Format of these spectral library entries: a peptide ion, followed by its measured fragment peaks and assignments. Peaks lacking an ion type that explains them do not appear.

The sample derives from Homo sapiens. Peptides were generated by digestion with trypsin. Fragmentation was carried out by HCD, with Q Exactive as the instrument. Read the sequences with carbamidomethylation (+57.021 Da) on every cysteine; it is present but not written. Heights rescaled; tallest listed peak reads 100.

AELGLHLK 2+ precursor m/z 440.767
```
84.0453[12] = immonium E-H2O
84.0815[14] = immonium K-NH3
86.0973[97] = immonium L/I
102.0556[53] = immonium E
110.0719[46] = immonium H
129.1026[15] = y1-H2O+
130.0864[12] = y1-NH3+
143.1179[3] = int(LG-CO)
147.1130[14] = y1+
171.1136[2] = int(LG)
173.0923[100] = a2+
201.0873[60] = b2+
223.1554[10] = int(LH-CO)
242.1871[1] = y2-H2O+
251.1510[23] = int(LH)
260.1976[11] = y2+
284.1857[2] = y5++
308.1725[24] = int(GLH)
340.7265[6] = y6++
396.2447[9] = y7-H2O++
397.2561[17] = y3+
421.2569[20] = int(LGLH)
510.3431[5] = y4+
567.3629[25] = y5+
680.4459[23] = y6+
```
Match confidence: 0.99